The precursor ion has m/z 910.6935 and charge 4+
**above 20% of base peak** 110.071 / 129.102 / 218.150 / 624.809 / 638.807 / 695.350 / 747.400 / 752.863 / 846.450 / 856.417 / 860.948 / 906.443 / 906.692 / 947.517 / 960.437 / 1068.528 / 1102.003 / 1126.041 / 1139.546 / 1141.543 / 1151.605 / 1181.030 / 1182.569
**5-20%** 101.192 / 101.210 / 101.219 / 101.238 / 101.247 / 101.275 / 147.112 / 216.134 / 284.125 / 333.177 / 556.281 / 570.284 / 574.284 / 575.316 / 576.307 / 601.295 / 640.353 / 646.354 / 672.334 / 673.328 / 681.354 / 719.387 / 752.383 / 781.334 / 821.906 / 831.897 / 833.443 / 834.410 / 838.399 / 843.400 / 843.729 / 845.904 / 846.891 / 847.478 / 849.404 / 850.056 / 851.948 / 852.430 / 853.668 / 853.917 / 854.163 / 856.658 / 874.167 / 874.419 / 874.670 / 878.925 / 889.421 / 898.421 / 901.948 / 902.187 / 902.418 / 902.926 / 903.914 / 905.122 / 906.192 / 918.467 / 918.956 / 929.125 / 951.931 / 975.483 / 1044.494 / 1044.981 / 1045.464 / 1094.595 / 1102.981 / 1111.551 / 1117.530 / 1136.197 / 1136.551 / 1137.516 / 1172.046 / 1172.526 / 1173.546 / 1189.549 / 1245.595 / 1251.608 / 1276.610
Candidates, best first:
#1 LDESRAPSPWHIDWNDPADASKGFTVTANKDAK - confident, 99%
Modifications: none | Elemental formula: C160H239N45O53 | Theoretical neutral mass: 3638.7390 Da | Precursor mass error: +1.6 ppm | Explained intensity: 76% | Organism: Akkermansia muciniphila | Order not fixed by the main ion series: L1-D2, E3-R5, P7-S8, P9-W10, P17-A18, T25-V26, N29-K30
Assigned peaks: 110.07: Imm-H, 129.10: y1-H2O, 147.11: y1, 216.13: internal SK, 218.15: y2, 284.13: internal DPA, 333.18: y3, 570.28: b10++, 575.32: y5, 576.31: y11++, 601.30: b5, 638.81: b11++, 640.35: y12++, 646.35: y6, 672.33: b6, 695.35: b12++, 719.39: y14++, 747.40: y7, 752.86: b13++, 834.41: y23+++, 838.40: b8-H2O, 845.90: b14++, 849.40: b23+++, 851.95: y17-H2O++, 852.43: y17-NH3++, 853.67: y31++++, 853.92: y31++++ isotope, 854.16: y31++++ 2nd isotope, 856.42: b8, 860.95: y17++, 898.42: b24+++, 902.93: b15++, 906.19: p-H2O++++, 906.44: p-NH3++++, 906.69: p-NH3++++ isotope, 918.47: y18++, 947.52: y9, 951.93: b16-NH3++, 960.44: b16++, 975.48: y19++, 1044.49: b18++, 1068.53: y20++, 1094.60: y10, 1102.00: b19++, 1111.55: a10, 1117.53: y21-NH3++, 1126.04: y21++, 1137.52: b20++, 1139.55: b10, 1141.54: b31+++, 1151.61: y11, 1172.53: b21-NH3++, 1181.03: b21++, 1182.57: y22++, 1276.61: b11

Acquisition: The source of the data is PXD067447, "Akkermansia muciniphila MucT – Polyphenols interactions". Sample source (organism): Akkermansia muciniphila ATCC BAA-835. The sample: strain: MucT (ATCC BAA-835); material: cells; medium: basal medium; treatment: vehicle control; time: 21 h. Protease: trypsin. Which instrument and fragmentation? Orbitrap Exploris 480 and HCD.